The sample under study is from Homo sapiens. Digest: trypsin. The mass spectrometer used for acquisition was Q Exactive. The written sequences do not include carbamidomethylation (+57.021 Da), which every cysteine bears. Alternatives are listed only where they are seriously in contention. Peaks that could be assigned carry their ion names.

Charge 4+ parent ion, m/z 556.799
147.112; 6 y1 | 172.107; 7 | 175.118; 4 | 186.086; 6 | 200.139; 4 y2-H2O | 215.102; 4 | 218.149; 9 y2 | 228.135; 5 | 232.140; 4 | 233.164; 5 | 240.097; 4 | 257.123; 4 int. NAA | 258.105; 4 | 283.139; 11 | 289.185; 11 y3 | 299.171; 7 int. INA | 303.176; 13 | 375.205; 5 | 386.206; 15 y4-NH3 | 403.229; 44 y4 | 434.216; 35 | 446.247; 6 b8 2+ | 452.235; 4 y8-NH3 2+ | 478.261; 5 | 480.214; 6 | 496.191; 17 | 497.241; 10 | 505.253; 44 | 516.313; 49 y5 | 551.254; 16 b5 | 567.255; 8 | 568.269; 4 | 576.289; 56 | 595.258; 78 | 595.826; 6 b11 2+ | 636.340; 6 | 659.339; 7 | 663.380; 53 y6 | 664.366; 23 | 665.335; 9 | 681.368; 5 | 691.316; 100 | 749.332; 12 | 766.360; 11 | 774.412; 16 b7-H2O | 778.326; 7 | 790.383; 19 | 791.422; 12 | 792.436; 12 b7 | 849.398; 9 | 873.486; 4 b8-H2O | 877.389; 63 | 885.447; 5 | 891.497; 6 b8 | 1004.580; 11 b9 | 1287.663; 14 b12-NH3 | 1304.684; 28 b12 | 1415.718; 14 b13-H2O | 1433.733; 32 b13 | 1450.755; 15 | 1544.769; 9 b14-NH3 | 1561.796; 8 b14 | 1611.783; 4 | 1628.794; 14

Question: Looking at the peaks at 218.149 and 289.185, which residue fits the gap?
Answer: Peak-to-peak difference 71.036; matches alanine (A), residue mass 71.037.

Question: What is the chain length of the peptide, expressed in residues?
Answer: Length: 20 residues.

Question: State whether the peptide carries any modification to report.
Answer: No, nothing to report.

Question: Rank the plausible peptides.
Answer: LGEHNIKVLEGNEQFINAAK - 0.99

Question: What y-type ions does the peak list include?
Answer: y1, y2, y3, y4, y5 and y6.